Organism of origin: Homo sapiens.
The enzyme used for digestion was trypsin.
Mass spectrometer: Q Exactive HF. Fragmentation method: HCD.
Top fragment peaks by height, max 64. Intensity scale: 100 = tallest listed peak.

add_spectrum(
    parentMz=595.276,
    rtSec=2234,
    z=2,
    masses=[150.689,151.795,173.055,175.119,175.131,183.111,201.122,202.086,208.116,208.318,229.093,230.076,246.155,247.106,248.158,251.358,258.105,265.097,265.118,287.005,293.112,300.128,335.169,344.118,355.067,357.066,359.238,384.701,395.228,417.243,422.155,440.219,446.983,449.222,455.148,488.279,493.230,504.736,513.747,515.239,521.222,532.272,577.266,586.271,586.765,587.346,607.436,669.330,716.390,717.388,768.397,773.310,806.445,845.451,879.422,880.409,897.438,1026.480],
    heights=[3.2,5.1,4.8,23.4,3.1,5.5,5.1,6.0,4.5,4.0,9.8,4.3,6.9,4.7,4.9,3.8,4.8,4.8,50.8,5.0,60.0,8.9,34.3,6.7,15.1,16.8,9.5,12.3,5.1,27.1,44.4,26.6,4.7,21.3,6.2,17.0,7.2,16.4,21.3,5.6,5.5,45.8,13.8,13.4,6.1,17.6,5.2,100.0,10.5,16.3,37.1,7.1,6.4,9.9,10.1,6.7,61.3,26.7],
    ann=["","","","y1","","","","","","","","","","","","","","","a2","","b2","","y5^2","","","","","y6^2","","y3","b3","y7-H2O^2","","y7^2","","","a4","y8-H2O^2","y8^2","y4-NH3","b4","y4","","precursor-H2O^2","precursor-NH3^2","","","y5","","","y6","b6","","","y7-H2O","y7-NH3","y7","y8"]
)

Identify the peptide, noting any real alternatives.
YEEVHDLER
Confidence in the match: high, 99%
Competing matches: n/a

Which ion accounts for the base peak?
The peak at m/z 669.330 is assigned to y5, which represents the last 5 residues (HDLER), charge 1+.

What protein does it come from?
Nucleosome assembly protein 1-like 4 (NAP1L4, Q99733), residues 85 to 93; the same sequence is also encoded elsewhere (other genes: 1).

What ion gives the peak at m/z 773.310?
Identity of m/z 773.310: b6 - the first 6 residues (YEEVHD), charge 1+.

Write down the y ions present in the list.
y1, y3, y4, y5, y6, y7 and y8.